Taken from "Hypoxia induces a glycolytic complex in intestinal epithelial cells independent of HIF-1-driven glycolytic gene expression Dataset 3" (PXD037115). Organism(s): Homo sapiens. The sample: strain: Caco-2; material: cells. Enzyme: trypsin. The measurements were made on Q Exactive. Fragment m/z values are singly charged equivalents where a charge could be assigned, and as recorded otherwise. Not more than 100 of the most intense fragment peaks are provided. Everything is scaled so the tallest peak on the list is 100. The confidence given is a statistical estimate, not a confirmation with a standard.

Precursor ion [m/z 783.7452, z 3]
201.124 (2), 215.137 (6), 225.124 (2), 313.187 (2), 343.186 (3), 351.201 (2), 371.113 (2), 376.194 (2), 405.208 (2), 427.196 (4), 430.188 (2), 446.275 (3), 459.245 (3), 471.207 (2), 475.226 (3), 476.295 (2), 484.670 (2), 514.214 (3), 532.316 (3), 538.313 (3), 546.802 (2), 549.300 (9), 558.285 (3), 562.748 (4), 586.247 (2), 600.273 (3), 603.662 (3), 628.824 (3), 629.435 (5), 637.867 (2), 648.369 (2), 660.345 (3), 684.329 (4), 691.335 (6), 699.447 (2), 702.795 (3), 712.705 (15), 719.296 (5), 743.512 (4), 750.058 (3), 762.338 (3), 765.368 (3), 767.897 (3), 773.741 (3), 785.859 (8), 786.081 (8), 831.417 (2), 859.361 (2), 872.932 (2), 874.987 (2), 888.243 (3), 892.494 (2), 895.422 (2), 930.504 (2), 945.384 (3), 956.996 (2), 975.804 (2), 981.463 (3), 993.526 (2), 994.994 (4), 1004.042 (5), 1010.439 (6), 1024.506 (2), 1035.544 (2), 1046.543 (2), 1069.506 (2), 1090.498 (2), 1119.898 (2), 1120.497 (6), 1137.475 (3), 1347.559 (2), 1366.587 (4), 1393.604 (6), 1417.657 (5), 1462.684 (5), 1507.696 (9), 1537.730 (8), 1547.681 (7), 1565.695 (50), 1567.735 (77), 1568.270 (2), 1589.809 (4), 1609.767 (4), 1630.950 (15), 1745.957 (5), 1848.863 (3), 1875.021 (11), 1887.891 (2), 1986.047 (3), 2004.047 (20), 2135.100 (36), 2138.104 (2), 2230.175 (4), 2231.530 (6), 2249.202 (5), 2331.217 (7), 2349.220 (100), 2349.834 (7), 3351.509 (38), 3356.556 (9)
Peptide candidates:
1. TLMEEDPEKYEELLQLIKK, probability 99%
Explained intensity: 33% | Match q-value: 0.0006 | Protein: NADPH-dependent 3-demethoxyubiquinone 3-hydroxylase, mitochondrial (COQ7, Q99807) | Neutral mass: 2348.214 Da
Ions assigned:
215.137	b2
475.226	b4
586.247	b5-H2O
629.435	y5
719.296	b6
945.384	b8
981.463	b16++
993.526	y16-H2O++
1347.559	b11-H2O
1630.950	y13
1745.957	y14
1848.863	b15
1875.021	y15
1986.047	y16-H2O
2004.047	y16
2135.100	y17
2230.175	y18-H2O
2349.220	prec